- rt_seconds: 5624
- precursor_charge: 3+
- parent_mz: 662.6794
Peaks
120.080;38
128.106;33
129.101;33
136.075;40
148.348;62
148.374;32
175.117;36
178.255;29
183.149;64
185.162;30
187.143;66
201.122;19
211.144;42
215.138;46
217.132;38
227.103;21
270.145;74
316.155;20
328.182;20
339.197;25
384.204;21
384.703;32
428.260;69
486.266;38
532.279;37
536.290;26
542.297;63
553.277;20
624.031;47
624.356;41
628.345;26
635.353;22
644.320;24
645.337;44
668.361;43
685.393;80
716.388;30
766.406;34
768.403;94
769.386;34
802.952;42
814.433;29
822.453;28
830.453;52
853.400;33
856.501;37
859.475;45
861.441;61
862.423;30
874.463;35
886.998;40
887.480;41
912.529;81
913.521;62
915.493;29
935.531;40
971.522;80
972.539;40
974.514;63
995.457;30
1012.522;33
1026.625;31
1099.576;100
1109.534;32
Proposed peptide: FVHLSGGYIPFPEPVGNR [0.90]
Monoisotopic mass: 1985.0159 Da | Backbone bonds with an ion: 7 of 17 | Residues whose order the peaks leave open: F1-H3, L4-Y8, P12-E13, P14-N17
Annotated peaks: 175.12 is y1, 542.30 is y5, 768.40 is y7, 384.70 is y7++, 1012.52 is y9, 384.20 is b3, 861.44 is b8, 974.51 is b9, 536.29 is b10++, 120.08 is imm F, 136.08 is imm Y

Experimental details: Conditions of this sample: organism: Saccharomyces cerevisiae. Digestion was done with trypsin. Fragmentation was carried out by HCD.